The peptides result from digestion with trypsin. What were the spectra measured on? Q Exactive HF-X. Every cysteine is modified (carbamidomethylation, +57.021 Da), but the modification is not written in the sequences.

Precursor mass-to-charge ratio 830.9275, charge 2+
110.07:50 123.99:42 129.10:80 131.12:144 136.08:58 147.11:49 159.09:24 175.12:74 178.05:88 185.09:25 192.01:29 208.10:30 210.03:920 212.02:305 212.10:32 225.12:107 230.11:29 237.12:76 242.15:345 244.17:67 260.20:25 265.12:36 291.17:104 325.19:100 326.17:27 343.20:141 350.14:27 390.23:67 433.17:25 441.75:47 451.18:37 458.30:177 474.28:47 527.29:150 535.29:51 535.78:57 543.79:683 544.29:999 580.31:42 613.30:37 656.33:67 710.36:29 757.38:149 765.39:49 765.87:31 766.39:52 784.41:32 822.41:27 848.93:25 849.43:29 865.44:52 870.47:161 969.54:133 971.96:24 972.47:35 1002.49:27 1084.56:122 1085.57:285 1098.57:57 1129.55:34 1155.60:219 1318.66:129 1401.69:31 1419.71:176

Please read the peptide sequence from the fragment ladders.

Precursor at m/z 830.9275 and 2+, hence neutral mass 1659.840 Da.

y ions, from the C-terminus, starting at water plus a proton (19.018):
y1 147.11: +128.09 = K
y3 291.17: +144.06 = possibly G + S
y4 390.23: +99.06 = V
y5 527.29: +137.06 = H
y6 656.33: +129.04 = E
y7 757.38: +101.05 = T
y8 870.47: +113.09 = L/I
y9 969.54: +99.07 = V
y10 1098.57: +129.03 = E
y11 1155.60: +57.03 = G
y12 1318.66: +163.06 = Y
y13 1419.71: +101.05 = T
Last y ion to MH+: 241.14 = possibly L/I + Q

b ions in order from the N-terminus, measured from a proton (1.007):
b2 242.15: +241.14 = possibly L/I + Q
b3 343.20: +101.05 = T

Putting the steps together: [241.14]TYGEVLTEHV[144.06]K. This is not a full sequence. Read L as L or I.

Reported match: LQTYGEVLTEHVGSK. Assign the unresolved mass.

LQ weighs 241.143, for the gap of 241.14.
GS weighs 144.053, for the gap of 144.06.
The whole peptide comes to 1659.847 Da, against 1659.840 measured.

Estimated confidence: 0.99
Identified fragments: b2 242.15, y11 1155.60, y13 1419.71, y8 870.47, y5 527.29, y7 757.38, b3 343.20, y9 969.54, y12 1318.66, b2-17 225.12, y3 291.17, b3-18 325.19, y1-18 129.10, y4 390.23, y6 656.33, Imm-Y 136.08, y10 1098.57, Imm-H 110.07, y14-18^2+ 765.39, y1 147.11, int. TYGE 451.18, y13-18 1401.69, y14-17^2+ 765.87, y13^2+ 710.36, b3-17 326.17, prec-17^2+ 822.41, int. YGE 350.14